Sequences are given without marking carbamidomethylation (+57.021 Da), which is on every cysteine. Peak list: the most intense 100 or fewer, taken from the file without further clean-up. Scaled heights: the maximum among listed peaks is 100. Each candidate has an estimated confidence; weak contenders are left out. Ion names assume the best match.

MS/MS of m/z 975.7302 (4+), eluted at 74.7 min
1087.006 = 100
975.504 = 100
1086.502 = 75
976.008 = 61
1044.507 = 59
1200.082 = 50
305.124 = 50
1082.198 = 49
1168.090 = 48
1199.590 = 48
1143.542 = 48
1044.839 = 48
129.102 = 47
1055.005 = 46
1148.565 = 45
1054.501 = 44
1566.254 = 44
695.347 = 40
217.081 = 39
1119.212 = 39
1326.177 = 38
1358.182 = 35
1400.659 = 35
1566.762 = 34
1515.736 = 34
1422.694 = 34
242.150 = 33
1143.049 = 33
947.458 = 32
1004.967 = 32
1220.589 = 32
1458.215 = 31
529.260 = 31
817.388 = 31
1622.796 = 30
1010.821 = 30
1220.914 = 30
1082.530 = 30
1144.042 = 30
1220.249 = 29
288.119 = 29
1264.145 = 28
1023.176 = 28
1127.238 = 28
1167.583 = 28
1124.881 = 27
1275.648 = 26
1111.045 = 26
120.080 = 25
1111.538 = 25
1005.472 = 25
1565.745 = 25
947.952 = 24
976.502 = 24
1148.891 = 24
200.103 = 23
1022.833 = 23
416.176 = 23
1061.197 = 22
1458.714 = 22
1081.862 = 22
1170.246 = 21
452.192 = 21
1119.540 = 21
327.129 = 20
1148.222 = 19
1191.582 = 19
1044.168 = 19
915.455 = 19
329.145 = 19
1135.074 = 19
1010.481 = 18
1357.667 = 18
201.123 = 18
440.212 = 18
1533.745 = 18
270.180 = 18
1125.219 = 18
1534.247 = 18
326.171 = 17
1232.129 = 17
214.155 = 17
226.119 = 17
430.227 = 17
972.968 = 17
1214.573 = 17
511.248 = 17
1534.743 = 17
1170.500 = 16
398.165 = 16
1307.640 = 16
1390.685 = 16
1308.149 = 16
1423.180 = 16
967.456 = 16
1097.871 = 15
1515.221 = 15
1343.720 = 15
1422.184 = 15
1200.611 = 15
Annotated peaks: 695.35 is y12++, 817.39 is y14++, 947.46 is y16++, 1004.97 is y17++, 1086.50 is y18++, 1143.05 is y19++, 1199.59 is y20++, 1357.67 is y23++, 1422.18 is y24++, 1515.22 is y26++, 1010.48 is y26+++, 1565.75 is y27++, 1044.17 is y27+++, 1081.86 is y28+++, 1148.22 is y30+++, 1220.25 is y32+++, 242.15 is b3, 529.26 is b6, 1533.75 is b29++, 305.12 is y2-NH3, 915.46 is y16-CH4SO++, 972.97 is y17-CH4SO++, 1054.50 is y18-CH4SO++, 1111.05 is y19-CH4SO++, 1167.58 is y20-CH4SO++, 440.21 is b5-H2O, 511.25 is b6-H2O, 214.16 is a3, 288.12 is internal SEA, 329.15 is internal EAQ, 416.18 is internal SEAQ, 120.08 is Imm-F, 947.95 is y16++ M+1, 1005.47 is y17++ M+1, 1010.82 is y26+++ M+1, 1044.51 is y27+++ M+1, 1044.84 is y27+++ M+2, 1055.01 is y18-CH4SO++ M+1, 1082.20 is y28+++ M+1, 1082.53 is y28+++ M+2, 1087.01 is y18++ M+1, 1111.54 is y19-CH4SO++ M+1, 1143.54 is y19++ M+1, 1144.04 is y19++ M+2, 1148.57 is y30+++ M+1, 1148.89 is y30+++ M+2, 1168.09 is y20-CH4SO++ M+1, 1200.08 is y20++ M+1, 1220.59 is y32+++ M+1, 1220.91 is y32+++ M+2, 1422.69 is y24++ M+1, 1515.74 is y26++ M+1, 1534.25 is b29++ M+1, 1534.74 is b29++ M+2, 1566.25 is y27++ M+1, 1566.76 is y27++ M+2
Call: AGISEAQLTDAETSKLIYDFIEDQGGLEAVRQEM[+15.9949]R (prob. 99%)
PTMs: oxidation on M34
Formula: C166H267N45O61S
Bonds covered: 16 of 34
Measured neutral mass: 3898.892 Da
Residues the ladder does not order: A1-I3, S4-E5, D10-A11, T13-K15, F20-I21, E22-D23, Q24-A29, V30-R35

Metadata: Source species: Homo sapiens. Enzymatic digestion was performed using trypsin. Spectra were acquired by HCD fragmentation.